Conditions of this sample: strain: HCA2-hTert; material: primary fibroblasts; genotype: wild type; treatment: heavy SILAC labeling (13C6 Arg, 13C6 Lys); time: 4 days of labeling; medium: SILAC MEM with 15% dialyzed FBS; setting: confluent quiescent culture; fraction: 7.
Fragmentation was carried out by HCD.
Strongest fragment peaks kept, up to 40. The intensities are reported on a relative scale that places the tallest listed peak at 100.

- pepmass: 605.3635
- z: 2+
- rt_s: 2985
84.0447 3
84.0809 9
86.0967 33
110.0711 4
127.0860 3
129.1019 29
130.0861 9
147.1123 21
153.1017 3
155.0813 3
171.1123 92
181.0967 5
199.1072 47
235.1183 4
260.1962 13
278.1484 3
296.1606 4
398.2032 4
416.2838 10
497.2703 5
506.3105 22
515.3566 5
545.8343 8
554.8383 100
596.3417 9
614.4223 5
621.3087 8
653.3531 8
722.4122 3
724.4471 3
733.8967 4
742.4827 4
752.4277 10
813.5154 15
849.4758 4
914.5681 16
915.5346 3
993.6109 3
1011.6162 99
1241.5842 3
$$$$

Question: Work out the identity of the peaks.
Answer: 147.1123 -> y(1) +K | 260.1962 -> y(2) +L | 416.2838 -> y(4) +GV | 515.3566 -> y(5) +V | 614.4223 -> y(6) +V | 742.4827 -> y(7) +Q | 813.5154 -> y(8) +A | 914.5681 -> y(9) +T | 1011.6162 -> y(10) +P | 506.3105 -> y(10)++ | 554.8383 -> y(11)++ +P | 199.1072 -> b(2) +TP | 296.1606 -> b(3) +P | 129.1019 -> y(1)-H2O | 130.0861 -> y(1)-NH3 | 993.6109 -> y(10)-H2O | 545.8343 -> y(11)-H2O++ | 181.0967 -> b(2)-H2O | 278.1484 -> b(3)-H2O | 171.1123 -> a(2) | 398.2032 -> PTAQ internal | 497.2703 -> PTAQV internal | 596.3417 -> PTAQVV internal | 84.0447 -> Imm-Q-NH3 | 84.0809 -> Imm-K-NH3 | 86.0967 -> Imm-L/I

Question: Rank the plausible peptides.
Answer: TPPTAQVVGVLK
Certainty: very strong